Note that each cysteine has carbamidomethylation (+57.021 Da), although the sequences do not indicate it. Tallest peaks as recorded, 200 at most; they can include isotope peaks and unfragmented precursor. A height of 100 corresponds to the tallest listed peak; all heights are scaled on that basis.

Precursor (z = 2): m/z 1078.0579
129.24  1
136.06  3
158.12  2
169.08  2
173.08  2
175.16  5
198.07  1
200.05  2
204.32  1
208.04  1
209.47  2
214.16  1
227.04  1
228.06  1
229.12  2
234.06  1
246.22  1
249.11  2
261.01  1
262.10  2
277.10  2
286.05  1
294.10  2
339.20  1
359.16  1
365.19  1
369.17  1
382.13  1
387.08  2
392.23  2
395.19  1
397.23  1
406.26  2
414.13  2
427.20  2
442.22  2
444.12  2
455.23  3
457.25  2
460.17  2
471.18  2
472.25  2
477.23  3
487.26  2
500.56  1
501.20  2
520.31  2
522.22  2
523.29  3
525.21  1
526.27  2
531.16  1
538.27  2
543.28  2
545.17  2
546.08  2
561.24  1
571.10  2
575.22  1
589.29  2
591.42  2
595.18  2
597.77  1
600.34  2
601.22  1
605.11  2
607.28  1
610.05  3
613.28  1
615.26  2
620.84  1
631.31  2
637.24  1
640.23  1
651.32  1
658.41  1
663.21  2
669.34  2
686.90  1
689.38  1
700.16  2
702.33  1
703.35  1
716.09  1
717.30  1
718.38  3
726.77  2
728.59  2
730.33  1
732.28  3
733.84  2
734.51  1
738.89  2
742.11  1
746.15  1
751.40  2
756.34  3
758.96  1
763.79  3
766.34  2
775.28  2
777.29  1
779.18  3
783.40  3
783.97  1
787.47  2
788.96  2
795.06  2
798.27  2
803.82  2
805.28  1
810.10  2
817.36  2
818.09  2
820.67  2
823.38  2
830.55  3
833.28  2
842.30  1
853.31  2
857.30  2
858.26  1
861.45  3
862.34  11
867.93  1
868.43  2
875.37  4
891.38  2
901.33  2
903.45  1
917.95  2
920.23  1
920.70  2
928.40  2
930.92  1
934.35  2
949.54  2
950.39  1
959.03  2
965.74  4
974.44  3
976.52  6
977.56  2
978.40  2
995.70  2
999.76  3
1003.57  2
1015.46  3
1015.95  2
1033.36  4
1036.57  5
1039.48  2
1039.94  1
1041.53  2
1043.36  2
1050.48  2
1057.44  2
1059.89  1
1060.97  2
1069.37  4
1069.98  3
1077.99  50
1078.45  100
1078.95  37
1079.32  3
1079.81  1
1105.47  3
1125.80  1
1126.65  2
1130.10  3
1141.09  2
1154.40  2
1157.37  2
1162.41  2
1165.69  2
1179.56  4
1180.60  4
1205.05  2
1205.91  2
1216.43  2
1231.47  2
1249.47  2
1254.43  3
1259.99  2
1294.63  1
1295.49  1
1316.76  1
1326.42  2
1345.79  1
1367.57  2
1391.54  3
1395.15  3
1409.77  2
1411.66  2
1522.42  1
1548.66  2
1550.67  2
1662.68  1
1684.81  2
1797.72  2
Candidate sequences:
* IYEAIRDDEGYISSALLAR (99%)
Elemental formula: C95H151N25O32
Theoretical neutral mass: 2154.0957 Da
Intensity explained: 11%
Bonds covered: 13 of 18
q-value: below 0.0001
Neutral mass: 2154.101 Da
Labelled peaks: [(976.52, "b8"), (175.16, "y1"), (1069.37, "precursor-H2O^2"), (875.37, "y16^2"), (1179.56, "y11"), (136.06, "Imm-Y"), (477.23, "b4"), (1105.47, "b9"), (718.38, "a6"), (861.45, "b7"), (830.55, "y8"), (249.11, "a2"), (406.26, "b3"), (229.12, "y2-NH3"), (1409.77, "y13"), (977.56, "b8 isotope"), (472.25, "y4"), (543.28, "y5"), (158.12, "y1-NH3"), (277.10, "b2"), (246.22, "y2"), (359.16, "y3"), (1294.63, "y12")]

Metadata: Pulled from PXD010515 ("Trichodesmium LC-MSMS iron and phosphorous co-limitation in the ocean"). Sample: Trichodesmium erythraeum IMS101. Sample details: strain: IMS101. Digestion was done with trypsin. Spectra from Orbitrap Fusion. Fragments were measured at unit resolution, so match them within 0.5 m/z.